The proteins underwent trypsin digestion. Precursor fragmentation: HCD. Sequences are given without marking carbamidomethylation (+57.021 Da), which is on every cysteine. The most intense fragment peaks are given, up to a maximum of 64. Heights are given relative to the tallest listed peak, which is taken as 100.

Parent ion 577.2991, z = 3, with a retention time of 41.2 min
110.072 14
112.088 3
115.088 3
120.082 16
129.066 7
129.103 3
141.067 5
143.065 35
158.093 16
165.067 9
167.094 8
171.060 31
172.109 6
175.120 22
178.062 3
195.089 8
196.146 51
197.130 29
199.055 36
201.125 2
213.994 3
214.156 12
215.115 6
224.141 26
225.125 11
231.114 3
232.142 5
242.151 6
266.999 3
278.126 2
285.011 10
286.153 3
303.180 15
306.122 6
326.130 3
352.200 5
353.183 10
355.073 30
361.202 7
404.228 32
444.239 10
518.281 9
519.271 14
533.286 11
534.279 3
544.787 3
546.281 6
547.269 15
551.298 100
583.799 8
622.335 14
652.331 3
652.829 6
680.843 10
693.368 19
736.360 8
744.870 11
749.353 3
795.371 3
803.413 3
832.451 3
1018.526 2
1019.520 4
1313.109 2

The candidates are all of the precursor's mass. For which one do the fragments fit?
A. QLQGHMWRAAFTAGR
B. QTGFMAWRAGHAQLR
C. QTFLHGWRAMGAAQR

A. Matched b and y ions stand at 13 for A, 1 for B and 2 for C.

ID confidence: almost certain
Marked peaks: 110.072: Imm-H | 112.088: Imm-R-NH3 | 120.082: Imm-F | 129.066: int. AG | 158.093: y_1-NH3 | 167.094: int. GH-CO | 175.120: y_1 | 195.089: int. GH | 214.156: a_2 | 215.115: y_2-NH3 | 224.141: b_2-H2O | 225.125: b_2-NH3 | 232.142: y_2 | 242.151: b_2 | 286.153: y_3-NH3 | 303.180: y_3 | 326.130: int. GHM | 352.200: b_3-H2O | 353.183: b_3-NH3 | 404.228: y_4 | 518.281: y_9++ | 533.286: y_5-H2O | 546.281: b_5-H2O | 547.269: b_5-NH3 | 551.298: y_5 | 583.799: y_10++ | 622.335: y_6 | 652.331: y_11++ | 680.843: y_12++ | 693.368: y_7 | 736.360: y_13-NH3++ | 744.870: y_13++ | 832.451: y_8-NH3 | 1018.526: y_9-NH3